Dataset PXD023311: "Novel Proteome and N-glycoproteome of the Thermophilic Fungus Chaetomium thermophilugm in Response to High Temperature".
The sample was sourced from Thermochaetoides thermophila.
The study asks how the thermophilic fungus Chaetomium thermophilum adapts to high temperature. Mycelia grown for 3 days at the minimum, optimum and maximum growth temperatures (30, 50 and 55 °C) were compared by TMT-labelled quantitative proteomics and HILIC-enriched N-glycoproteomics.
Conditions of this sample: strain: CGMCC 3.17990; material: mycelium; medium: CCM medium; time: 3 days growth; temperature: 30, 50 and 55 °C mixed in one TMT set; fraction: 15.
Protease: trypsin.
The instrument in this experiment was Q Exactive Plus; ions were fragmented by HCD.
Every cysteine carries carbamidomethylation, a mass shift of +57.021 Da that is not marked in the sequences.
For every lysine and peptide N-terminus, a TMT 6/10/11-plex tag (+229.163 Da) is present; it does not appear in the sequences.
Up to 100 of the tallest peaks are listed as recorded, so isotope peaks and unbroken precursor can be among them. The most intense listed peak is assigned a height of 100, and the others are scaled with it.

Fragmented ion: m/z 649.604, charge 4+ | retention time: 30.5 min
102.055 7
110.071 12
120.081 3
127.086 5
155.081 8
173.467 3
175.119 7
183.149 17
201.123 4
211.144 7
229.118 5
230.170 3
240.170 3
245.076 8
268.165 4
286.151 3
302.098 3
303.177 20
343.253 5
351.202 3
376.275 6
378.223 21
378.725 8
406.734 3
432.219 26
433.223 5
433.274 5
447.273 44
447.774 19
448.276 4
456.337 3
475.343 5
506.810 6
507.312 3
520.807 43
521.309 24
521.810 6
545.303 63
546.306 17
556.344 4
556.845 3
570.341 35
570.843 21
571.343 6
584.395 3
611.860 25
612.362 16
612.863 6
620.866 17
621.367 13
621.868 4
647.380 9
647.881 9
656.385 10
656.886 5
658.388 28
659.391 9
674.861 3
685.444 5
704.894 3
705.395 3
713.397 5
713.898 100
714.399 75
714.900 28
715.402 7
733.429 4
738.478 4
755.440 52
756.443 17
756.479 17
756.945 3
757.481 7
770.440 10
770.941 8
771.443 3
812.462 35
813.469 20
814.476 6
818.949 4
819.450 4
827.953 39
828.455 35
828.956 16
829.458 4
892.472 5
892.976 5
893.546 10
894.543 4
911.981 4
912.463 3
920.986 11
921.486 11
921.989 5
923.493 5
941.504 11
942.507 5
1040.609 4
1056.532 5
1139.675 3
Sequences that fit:
#1 IIGATAHFVTADLDEGPIIEQR (prob. 0.99)
Elemental formula: C113[13C]4H188N29[15N]O36 | Calculated monoisotopic mass: 2594.3907 Da | Intensity explained: 95% | Bond coverage: 20 of 21 | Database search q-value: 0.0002 | Order taken from the database: G3-A4
Peak assignments:
713.898 b12++
714.399 b12++ 13C
545.303 y4
755.440 y6
447.273 b7++
520.807 b8++
827.953 b14++
828.455 b14++ 13C
812.462 y7
570.341 b9++
658.388 y5
714.900 b12++ 13C2
432.219 y3
611.860 b10-H2O++
521.309 b8++ 13C
570.843 b9++ 13C
378.223 y6++
303.177 y2
813.469 y7 13C
447.774 b7++ 13C
756.443 y6 13C
756.479 b6
546.306 y4 13C
620.866 b10++
183.149 internal PI-CO
612.362 b10-H2O++ 13C
828.956 b14++ 13C2
621.367 b10++ 13C
110.071 imm. H
921.486 b16++ 13C
941.504 y8
920.986 b16++
770.440 b13++
893.546 b7
656.385 b11++
647.380 b11-H2O++
659.391 y5 13C
647.881 b11-H2O++ 13C
155.081 internal GP
378.725 y6++ 13C
770.941 b13++ 13C
245.076 internal DE
211.144 internal PI
175.119 y1
102.055 imm. E
715.402 b12++ 13C3
757.481 b6 13C
571.343 b9++ 13C2
521.810 b8++ 13C2
612.863 b10-H2O++ 13C2
814.476 y7 13C2
685.444 b5
942.507 y8 13C
656.886 b11++ 13C
1056.532 y9
892.472 b15++
229.118 internal DL
923.493 y8-H2O
127.086 internal GP-CO
343.253 b1
433.223 y3 13C
892.976 b15++ 13C
921.989 b16++ 13C2
1040.609 b8
894.543 b7 13C
448.276 b7++ 13C2
829.458 b14++ 13C3
911.981 b16-H2O++
268.165 internal GPI
819.450 b14-H2O++ 13C
818.949 b14-H2O++
621.868 b10++ 13C2
201.123 internal VT
406.734 y7++
286.151 y2-NH3
230.170 tag ion
705.395 b12-H2O++ 13C
456.337 b2
704.894 b12-H2O++
584.395 b4
302.098 internal DEG
1139.675 b9
771.443 b13++ 13C2
120.081 imm. F